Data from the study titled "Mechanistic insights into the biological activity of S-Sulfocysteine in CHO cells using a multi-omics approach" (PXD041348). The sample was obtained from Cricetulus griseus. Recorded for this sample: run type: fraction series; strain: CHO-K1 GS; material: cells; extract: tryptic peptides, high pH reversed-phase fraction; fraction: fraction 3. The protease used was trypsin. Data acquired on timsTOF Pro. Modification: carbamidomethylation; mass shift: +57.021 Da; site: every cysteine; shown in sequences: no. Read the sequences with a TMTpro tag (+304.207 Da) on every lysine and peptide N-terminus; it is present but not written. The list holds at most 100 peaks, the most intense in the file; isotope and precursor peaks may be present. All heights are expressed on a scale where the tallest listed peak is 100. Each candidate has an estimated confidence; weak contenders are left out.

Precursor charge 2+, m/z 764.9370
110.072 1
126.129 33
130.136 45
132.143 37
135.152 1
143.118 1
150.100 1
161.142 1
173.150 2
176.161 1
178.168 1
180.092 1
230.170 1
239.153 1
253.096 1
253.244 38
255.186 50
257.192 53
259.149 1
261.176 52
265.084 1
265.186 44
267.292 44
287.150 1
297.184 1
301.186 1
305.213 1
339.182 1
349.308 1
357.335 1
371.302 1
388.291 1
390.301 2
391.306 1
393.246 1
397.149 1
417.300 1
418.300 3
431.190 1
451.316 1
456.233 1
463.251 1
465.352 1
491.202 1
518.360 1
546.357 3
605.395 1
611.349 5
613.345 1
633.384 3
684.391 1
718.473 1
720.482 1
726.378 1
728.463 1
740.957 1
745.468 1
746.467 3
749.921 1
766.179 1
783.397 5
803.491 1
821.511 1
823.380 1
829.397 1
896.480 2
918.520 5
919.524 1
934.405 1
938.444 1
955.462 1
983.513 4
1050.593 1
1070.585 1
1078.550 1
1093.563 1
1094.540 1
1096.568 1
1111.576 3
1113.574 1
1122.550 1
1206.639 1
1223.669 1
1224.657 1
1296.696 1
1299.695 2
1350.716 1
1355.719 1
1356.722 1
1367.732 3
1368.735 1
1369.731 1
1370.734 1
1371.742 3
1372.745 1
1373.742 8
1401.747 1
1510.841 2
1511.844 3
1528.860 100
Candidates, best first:
  IQSLGDCK (probable)
Intensity explained: 44%
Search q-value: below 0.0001
Protein's organism: Cricetulus griseus
Interpreted peaks: 451.316 (y1) | 611.349 (y2) | 726.378 (y3) | 783.397 (y4) | 896.480 (y5) | 983.513 (y6) | 1111.576 (y7) | 418.300 (b1) | 546.357 (b2) | 633.384 (b3) | 746.467 (b4) | 803.491 (b5) | 918.520 (b6) | 1078.550 (b7) | 1093.563 (y7-18) | 1094.540 (y7-17) | 728.463 (b4-18) | 390.301 (a1) | 518.360 (a2) | 605.395 (a3) | 718.473 (a4) | 1528.860 (prec) | 305.213 (cleaved tag) | 126.129 (tag reporter) | 130.136 (tag reporter) | 132.143 (tag reporter) | 135.152 (tag reporter) | 391.306 (a1+i) | 919.524 (b6+i)